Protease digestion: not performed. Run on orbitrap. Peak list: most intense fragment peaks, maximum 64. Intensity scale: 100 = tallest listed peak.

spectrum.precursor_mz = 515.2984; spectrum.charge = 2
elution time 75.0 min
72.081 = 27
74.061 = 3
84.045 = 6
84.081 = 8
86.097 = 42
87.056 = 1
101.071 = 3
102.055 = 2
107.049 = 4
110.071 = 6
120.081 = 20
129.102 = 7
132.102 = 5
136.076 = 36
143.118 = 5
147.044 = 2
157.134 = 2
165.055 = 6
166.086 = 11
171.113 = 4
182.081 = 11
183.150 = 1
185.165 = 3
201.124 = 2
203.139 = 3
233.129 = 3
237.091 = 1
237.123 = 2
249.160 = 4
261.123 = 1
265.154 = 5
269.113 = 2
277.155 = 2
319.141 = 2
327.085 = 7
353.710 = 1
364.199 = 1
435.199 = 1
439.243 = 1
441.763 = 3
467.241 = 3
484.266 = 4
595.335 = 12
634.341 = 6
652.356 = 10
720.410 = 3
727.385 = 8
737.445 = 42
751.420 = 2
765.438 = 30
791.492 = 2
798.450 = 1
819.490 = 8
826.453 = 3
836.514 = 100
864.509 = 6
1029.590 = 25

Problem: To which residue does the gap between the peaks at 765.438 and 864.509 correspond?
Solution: A residue mass of 99.068, that of valine (V), matches the observed gap of 99.071.

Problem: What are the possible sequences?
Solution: RYFKGLVF (98%)

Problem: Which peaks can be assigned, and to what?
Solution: {"y(1)": 166.086, "y(2)": 265.154, "b(3)": 467.241, "b(4)": 595.335, "b(5)": 652.356, "b(6)": 765.438, "b(7)": 864.509, "b(5)-H2O": 634.341, "a(3)": 439.243, "a(6)": 737.445, "a(7)": 836.514, "precursor": 1029.590, "int(GL-CO)": 143.118, "int(GL)": 171.113, "Imm-V": 72.081, "Imm-K-NH3": 84.081, "Imm-L/I": 86.097, "Imm-F": 120.081, "Imm-Y": 136.076}